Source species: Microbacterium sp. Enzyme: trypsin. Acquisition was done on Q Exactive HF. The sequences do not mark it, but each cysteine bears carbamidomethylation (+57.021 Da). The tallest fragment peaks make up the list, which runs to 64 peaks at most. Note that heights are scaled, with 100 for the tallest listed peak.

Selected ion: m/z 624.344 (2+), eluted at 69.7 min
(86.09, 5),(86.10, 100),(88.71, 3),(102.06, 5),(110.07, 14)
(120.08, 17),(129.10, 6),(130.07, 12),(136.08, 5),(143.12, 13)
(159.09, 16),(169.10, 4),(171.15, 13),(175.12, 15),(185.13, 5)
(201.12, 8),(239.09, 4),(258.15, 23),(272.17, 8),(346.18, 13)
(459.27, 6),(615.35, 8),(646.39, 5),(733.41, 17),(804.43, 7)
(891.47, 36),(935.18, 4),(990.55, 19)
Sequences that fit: {"SGIVSASMLGLGR": "90%"}
Monoisotopic mass: 1246.6704 Da; Share of listed intensity explained: 56%; Bonds covered: 5 of 12; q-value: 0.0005
Explained peaks: 86.10 = immonium L/I; 175.12 = y1; 258.15 = b3; 733.41 = y7; 804.43 = y8; 891.47 = y9; 990.55 = y10